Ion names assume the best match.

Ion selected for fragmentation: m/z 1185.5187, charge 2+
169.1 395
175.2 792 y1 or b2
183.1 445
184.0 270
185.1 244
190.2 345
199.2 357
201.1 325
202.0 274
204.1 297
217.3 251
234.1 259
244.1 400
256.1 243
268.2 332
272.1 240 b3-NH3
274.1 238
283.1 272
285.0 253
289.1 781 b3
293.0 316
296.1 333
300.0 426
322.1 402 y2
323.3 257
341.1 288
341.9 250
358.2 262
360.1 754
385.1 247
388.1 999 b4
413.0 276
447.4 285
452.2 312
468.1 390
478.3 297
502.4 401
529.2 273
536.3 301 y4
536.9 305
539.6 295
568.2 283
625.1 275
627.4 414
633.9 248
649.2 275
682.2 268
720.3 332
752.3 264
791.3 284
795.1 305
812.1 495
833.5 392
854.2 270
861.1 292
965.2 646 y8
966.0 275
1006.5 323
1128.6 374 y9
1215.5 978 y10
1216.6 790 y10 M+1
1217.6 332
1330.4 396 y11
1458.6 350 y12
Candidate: SSNVLS(ph)EDQDSYLCNVTLFR [very strong]
Modified residues: phosphorylation on S6
Formula: C97H153N26O39PS
Mass error: -0.8 ppm
Intensity explained: 30%
Measured neutral mass: 2369.023 Da
Residues whose order the peaks leave open: S1-N3, L5-D8, L13-V16, T17-L18, F19-R20

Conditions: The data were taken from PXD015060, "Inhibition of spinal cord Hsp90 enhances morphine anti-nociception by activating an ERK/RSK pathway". The sample was obtained from Mus musculus. Recorded for this sample: material: spinal cord lysate; extract: SDS-PAGE gel slice, in-gel trypsin digest. Data were collected on Orbitrap Fusion Lumos. Fragment masses are of low resolution, good to about 0.5 m/z.